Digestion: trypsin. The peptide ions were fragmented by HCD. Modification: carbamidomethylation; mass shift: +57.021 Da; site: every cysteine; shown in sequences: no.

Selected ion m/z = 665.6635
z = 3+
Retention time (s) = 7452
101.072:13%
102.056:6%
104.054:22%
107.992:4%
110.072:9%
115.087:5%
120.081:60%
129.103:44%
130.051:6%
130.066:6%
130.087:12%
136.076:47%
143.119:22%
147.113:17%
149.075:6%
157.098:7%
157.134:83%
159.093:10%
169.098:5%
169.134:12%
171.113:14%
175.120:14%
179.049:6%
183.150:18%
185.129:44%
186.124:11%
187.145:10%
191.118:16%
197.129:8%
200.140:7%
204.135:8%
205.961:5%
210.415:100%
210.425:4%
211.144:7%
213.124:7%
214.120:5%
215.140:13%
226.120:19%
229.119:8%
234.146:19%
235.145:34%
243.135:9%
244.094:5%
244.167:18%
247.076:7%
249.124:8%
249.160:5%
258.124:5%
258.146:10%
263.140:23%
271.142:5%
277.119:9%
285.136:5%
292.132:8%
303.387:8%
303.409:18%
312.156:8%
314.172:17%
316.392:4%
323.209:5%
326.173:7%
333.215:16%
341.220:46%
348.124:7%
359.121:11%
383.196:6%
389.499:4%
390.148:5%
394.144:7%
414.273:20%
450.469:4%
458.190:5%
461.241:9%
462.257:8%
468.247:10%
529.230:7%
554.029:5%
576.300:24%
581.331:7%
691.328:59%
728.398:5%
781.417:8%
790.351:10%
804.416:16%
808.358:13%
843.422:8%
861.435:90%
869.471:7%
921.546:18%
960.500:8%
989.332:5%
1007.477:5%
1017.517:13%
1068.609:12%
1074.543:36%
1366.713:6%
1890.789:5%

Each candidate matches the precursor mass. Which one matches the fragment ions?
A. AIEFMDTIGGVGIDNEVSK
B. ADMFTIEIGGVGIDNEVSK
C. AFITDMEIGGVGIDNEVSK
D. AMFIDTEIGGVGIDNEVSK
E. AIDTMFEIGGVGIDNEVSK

A: AIEFMDTIGGVGIDNEVSK. Matching b and y ions: 15 for A, 12 for B, 12 for C, 12 for D and 13 for E.

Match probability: 0.99
Peak identities:
102.056: imm. E
104.054: imm. M
120.081: imm. F
129.103: y1-H2O+
130.087: y1-NH3+
147.113: y1+
157.134: a2+
185.129: b2+
214.120: GGV internal
234.146: y2+
271.142: GGVG internal
314.172: b3+
333.215: y3+
348.124: MDT internal
359.121: DNE internal
394.144: FMD internal
458.190: DNEV internal
461.241: b4+
462.257: y4+
576.300: y5+
691.328: y6+
790.351: b7-H2O+
804.416: y7+
808.358: b7+
843.422: y8-H2O+
861.435: y8+
960.500: y9+
1017.517: y10+
1074.543: y11+